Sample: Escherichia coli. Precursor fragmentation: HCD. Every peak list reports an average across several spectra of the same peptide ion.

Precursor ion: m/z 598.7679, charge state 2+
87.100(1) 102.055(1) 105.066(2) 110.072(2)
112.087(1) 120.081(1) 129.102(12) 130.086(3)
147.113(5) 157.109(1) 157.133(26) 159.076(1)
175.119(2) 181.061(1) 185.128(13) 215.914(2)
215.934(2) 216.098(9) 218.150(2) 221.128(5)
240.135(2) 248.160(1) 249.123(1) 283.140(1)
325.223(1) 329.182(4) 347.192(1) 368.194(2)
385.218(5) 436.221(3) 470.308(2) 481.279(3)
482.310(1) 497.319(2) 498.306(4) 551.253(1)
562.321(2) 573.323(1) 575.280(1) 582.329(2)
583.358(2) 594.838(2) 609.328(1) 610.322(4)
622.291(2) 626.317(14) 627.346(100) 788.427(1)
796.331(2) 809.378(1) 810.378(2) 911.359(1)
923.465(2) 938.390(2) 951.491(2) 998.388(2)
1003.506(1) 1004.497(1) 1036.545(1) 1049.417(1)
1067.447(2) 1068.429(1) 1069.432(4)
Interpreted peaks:
129.102	y1-H2O
130.086	y1-NH3
147.113	y1
157.133	a2
185.128	b2
248.160	y2
436.221	y4
551.253	y5
622.291	y6
Candidate sequences:
1) AIASDC[Methyl]ADGMTK	99%
Modifications: methylation on C6
Elemental formula: C47H81N13O19S2
Intensity explained: 23%
Cleavages seen: 6 of 11
Protein: Dihydrolipoyl dehydrogenase (lpdA, P0A9P0)
Position in protein: 387-398
Organism: Escherichia coli